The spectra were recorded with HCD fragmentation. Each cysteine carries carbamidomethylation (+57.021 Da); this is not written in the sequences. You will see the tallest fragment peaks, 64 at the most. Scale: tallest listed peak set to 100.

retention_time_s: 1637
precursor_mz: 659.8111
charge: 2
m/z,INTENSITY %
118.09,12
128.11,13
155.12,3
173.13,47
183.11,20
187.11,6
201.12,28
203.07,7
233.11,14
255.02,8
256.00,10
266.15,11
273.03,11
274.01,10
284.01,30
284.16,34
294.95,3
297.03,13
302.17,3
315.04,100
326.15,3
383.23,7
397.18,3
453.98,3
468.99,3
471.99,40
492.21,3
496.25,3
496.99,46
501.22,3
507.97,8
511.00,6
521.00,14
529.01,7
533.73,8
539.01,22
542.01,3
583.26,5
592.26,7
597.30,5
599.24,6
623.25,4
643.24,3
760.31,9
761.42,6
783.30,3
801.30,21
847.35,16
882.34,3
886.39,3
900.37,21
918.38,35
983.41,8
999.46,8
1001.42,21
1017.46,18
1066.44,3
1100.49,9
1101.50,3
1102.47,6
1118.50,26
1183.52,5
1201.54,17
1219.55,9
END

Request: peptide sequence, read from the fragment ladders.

The neutral mass is 1317.608 Da for the 2+ precursor at m/z 659.8111.

y series, C-terminal residue first, counted from water plus a proton (19.018):
y1 118.09: +99.07 = V
y2 233.11: +115.02 = D
y? 623.25: +390.14 = a gap, left open
y? 760.31: +137.06 = H
y? 847.35: +87.04 = S
y? 918.38: +71.03 = A
y? 1017.46: +99.08 = V
y? 1118.50: +101.04 = T
y? 1219.55: +101.05 = T
Difference between MH+ and the last y ion: 99.06 = V

Beginning at a proton (1.007), read the b ions from the N-terminus:
b2 201.12: +200.11 = a gap that could be L/I + S, or T + V
b3 302.17: +101.05 = T
b? 999.46: +697.29 = a gap, left open
b? 1201.54: +202.08 = a gap that could be A + M, or T + T
MH+ less water exceeds the last b ion by 99.06, corresponding to V

Across the two ladders, b 999.46 to the complement of y 623.25: 303.09 = a gap, left open
Across the two ladders, b 999.46 to the complement of y 233.11: 87.05 = S

What the steps support is VTTVASH[303.09 Da]SDV; they leave the rest open.

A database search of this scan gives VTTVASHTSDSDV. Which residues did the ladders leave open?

303.09: TSD, 303.107 by calculation
Peptide mass: 1317.605 Da (calculated).

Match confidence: 0.99
Explained peaks: a2+ at 173.13; y9+ at 918.38; b3-H2O+ at 284.16; b2+ at 201.12; y11+ at 1118.50; y9-H2O+ at 900.37; b2-H2O+ at 183.11; y10+ at 1017.46; b12+ at 1201.54; y8+ at 847.35; y2+ at 233.11; y1+ at 118.09; y7+ at 760.31; y11-H2O+ at 1100.49; y12+ at 1219.55; b10+ at 999.46; internal-SD at 203.07; b12-H2O++ at 592.26; b4-H2O+ at 383.23; b12-H2O+ at 1183.52; y6+ at 623.25; internal-SHT at 326.15; internal-ASHT at 397.18; b3+ at 302.17